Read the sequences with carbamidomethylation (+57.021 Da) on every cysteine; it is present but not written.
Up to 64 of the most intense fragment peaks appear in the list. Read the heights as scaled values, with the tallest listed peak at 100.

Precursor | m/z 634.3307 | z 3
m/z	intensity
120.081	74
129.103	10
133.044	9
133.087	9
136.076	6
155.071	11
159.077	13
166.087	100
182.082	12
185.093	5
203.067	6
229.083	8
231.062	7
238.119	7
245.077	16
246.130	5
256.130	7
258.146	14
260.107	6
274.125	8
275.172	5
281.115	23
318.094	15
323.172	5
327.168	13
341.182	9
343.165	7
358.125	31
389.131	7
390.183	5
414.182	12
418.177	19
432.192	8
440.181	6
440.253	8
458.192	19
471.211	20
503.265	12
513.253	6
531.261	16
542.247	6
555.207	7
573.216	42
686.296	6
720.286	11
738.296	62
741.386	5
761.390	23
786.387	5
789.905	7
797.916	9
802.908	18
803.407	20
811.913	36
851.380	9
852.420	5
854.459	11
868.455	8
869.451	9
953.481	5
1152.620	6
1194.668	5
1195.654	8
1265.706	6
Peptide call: [Acetyl]-ADEIAKAQVARPGGDTIF, probability 99%
Calculated mass: 1899.9690 Da | Precursor mass error: +0.6 ppm | Cleavages seen: 9 of 17 | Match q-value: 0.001 | Protein match: Adenosine 5'-monophosphoramidase HINT1 (HINT1, P49773) | Precursor neutral mass: 1899.970 Da | Residues whose order the peaks leave open: A1-D2, K6-A7, Q8-R11, P12-D15
What each peak is:
120.081	74	F immonium
129.103	10	?
133.044	9	?
133.087	9	?
136.076	6	?
155.071	11	?
159.077	13	?
166.087	100	y(1)
182.082	12	?
185.093	5	?
203.067	6	?
229.083	8	b(2)
231.062	7	?
238.119	7	?
245.077	16	DE internal
246.130	5	?
256.130	7	?
258.146	14	?
260.107	6	?
274.125	8	?
275.172	5	?
281.115	23	?
318.094	15	?
323.172	5	?
327.168	13	?
341.182	9	?
343.165	7	?
358.125	31	b(3)
389.131	7	?
390.183	5	?
414.182	12	?
418.177	19	?
432.192	8	?
440.181	6	?
440.253	8	?
458.192	19	?
471.211	20	b(4)
503.265	12	?
513.253	6	?
531.261	16	?
542.247	6	b(5)
555.207	7	?
573.216	42	?
686.296	6	?
720.286	11	?
738.296	62	?
741.386	5	b(7)
761.390	23	b(15)^2
786.387	5	?
789.905	7	?
797.916	9	?
802.908	18	b(16)-H2O^2
803.407	20	b(16)-NH3^2
811.913	36	b(16)^2
851.380	9	?
852.420	5	b(8)-NH3
854.459	11	?
868.455	8	b(17)^2
869.451	9	?
953.481	5	?
1152.620	6	?
1194.668	5	?
1195.654	8	b(11)
1265.706	6	?

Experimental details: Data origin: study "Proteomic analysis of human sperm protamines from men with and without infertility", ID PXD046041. Species sampled: Homo sapiens. Hypotonic sperm lysis, reduction/alkylation, HCl acid extraction and TCA precipitation of protamines; SDS-PAGE protamine 1/2 bands digested with trypsin, chymotrypsin or elastase; nanoLC C18 30 min gradient, Orbitrap Fusion Lumos data-dependent MS/MS. Peptides were generated by digestion with chymotrypsin. Note that the instrument was Orbitrap Fusion Lumos.